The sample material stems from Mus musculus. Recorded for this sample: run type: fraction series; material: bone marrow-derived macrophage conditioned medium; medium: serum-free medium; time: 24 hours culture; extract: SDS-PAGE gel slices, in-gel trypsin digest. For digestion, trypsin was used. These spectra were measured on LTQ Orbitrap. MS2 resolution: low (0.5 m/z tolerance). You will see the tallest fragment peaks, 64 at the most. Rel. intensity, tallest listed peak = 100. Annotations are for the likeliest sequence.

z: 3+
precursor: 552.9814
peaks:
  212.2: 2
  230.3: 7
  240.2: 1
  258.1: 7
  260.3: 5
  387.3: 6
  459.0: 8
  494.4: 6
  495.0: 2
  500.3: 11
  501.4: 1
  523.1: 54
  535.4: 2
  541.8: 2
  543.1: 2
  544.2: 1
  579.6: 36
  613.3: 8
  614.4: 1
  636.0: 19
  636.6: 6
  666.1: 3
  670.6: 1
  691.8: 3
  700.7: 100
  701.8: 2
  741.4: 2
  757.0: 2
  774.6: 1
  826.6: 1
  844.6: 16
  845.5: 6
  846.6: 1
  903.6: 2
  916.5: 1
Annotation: 916.5 y(8) | 459.0 y(8)++ | 494.4 y(9)++ +A | 523.1 y(10)++ +G | 579.6 y(11)++ +I | 636.0 y(12)++ +I | 700.7 y(13)++ +E | 258.1 b(2) +[Carbamidomethyl]-SL | 387.3 b(3) +E | 500.3 b(4) +I | 613.3 b(5) +I | 230.3 a(2) | 501.4 b(4) isotope | 614.4 b(5) isotope
Assignment: [Carbamidomethyl]-SLEIIGAPFSKGQPR 85%
Mods: carbamidomethylation on the N-terminus
Calculated mass: 1655.8995 Da
Mass error: +13.8 ppm
Matched intensity: 81%
From protein: Arginase-1 (Arg1, Q61176)
Position in protein: 7-21
Species: Mus musculus
Order not shown by the fragments: S1-L2, P8-R15